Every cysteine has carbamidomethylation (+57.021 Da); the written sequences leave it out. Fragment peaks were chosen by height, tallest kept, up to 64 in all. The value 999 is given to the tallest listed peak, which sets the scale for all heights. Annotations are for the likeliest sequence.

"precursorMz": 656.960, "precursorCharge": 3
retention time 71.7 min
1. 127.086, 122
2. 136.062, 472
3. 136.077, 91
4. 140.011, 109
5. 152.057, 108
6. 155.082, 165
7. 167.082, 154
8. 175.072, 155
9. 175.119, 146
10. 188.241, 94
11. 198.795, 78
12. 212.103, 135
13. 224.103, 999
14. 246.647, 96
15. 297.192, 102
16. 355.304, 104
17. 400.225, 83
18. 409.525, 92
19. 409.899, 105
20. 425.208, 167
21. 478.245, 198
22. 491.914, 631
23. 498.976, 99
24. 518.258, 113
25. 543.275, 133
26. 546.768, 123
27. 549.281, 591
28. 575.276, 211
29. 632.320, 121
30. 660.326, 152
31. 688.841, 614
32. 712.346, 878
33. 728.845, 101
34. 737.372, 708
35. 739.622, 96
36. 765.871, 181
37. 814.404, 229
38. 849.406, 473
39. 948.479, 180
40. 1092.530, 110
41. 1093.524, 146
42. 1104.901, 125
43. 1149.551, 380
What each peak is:
127.086,PG-CO internal
136.077,imm Y
155.082,PG internal
175.072,b_2
175.119,y_1
212.103,GPG internal
425.208,y_7²⁺
478.245,y_4
518.258,y_9²⁺
543.275,y_17³⁺
546.768,y_10²⁺
549.281,y_5
575.276,y_11²⁺
660.326,y_13²⁺
688.841,y_14²⁺
712.346,y_6
728.845,y_15-NH3²⁺
737.372,y_15²⁺
765.871,y_16²⁺
814.404,y_17²⁺
849.406,y_7
948.479,y_8
1092.530,y_10
1093.524,y_10 M+1
1149.551,y_11
What it could be:
* SSS(+79.97)PGPGGLGGSVHYATMAR [95%]
Modified residues: phosphorylation on S3
Matched intensity: 64%
From protein: Dedicator of cytokinesis protein 7 (DOCK7, Q96N67)
Termini: one end was not made by the enzyme
Stretches of unproven order: G8-L9, T17-A19

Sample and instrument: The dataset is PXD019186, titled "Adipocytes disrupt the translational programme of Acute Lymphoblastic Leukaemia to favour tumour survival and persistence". The sample originates from Homo sapiens. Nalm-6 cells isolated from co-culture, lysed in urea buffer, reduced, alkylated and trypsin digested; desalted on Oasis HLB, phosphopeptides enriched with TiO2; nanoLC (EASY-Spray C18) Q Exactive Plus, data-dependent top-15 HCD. Sample details: strain: Nalm-6; material: leukaemia cells isolated from co-culture; health: acute lymphoblastic leukaemia; medium: RPMI 1640 with 10% FBS; extract: phosphopeptides (TiO2 enrichment). Proteins were proteolysed with trypsin. MS/MS fragmentation: HCD.